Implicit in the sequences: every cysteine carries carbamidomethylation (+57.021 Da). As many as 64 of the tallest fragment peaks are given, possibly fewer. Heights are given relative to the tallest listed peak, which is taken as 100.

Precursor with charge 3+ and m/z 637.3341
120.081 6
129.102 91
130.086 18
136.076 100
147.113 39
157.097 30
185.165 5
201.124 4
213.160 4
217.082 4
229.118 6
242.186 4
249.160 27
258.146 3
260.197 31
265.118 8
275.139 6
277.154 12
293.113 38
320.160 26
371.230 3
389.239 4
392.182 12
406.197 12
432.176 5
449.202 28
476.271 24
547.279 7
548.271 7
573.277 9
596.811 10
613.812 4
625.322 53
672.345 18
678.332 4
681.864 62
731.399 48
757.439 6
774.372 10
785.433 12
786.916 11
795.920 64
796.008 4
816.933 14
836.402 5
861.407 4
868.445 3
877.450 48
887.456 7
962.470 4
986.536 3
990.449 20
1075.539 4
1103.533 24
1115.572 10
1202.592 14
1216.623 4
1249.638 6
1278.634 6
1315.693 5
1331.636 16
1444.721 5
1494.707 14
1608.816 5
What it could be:
  (carb)-LYEVLGVTRSASDSEIK: 85%
Modifications: carbamylation on the N-terminus | Monoisotopic mass: 1908.9793 Da | Backbone bonds with an ion: 13 of 16 | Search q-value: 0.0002 | Organism: Trichoplusia ni | Order not shown by the fragments: T8-R9, S10-A11, S12-D13
Explained peaks:
120.081 6 none
129.102 91 a1
130.086 18 y1-NH3
136.076 100 immonium Y
147.113 39 y1
157.097 30 b1
185.165 5 int. VL-CO
201.124 4 int. VT
213.160 4 int. VL
217.082 4 int. SE
229.118 6 int. EV
242.186 4 y2-H2O
249.160 27 none
258.146 3 int. GVT
260.197 31 y2
265.118 8 int. YE-CO
275.139 6 none
277.154 12 none
293.113 38 int. YE
320.160 26 b2
371.230 3 y3-H2O
389.239 4 y3
392.182 12 int. YEV
406.197 12 none
432.176 5 none
449.202 28 b3
476.271 24 y4
547.279 7 y10^2
548.271 7 b4
573.277 9 none
596.811 10 y11^2
613.812 4 none
625.322 53 y12^2
672.345 18 none
678.332 4 y6
681.864 62 y13^2
731.399 48 y14^2
757.439 6 none
774.372 10 none
785.433 12 none
786.916 11 y15-H2O^2
795.920 64 y15^2
796.008 4 none
816.933 14 none
836.402 5 y8
861.407 4 none
868.445 3 y16-H2O^2
877.450 48 y16^2
887.456 7 none
962.470 4 none
986.536 3 none
990.449 20 none
1075.539 4 y10-H2O
1103.533 24 none
1115.572 10 none
1202.592 14 none
1216.623 4 none
1249.638 6 y12
1278.634 6 none
1315.693 5 none
1331.636 16 none
1444.721 5 none
1494.707 14 none
1608.816 5 none

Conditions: Origin (species): Trichoplusia ni. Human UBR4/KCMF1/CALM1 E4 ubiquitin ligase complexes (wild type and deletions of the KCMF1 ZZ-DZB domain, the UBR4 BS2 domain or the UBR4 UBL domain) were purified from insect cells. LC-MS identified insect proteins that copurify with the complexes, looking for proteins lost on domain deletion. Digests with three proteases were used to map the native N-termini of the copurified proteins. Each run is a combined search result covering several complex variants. Recorded for this sample: strain: High Five cells; material: purified recombinant human UBR4/KCMF1/CALM1 complex with copurified insect proteins; extract: HisTrap affinity and size-exclusion purification. Enzyme: trypsin. Instrument and fragmentation method: Orbitrap Exploris 480, HCD.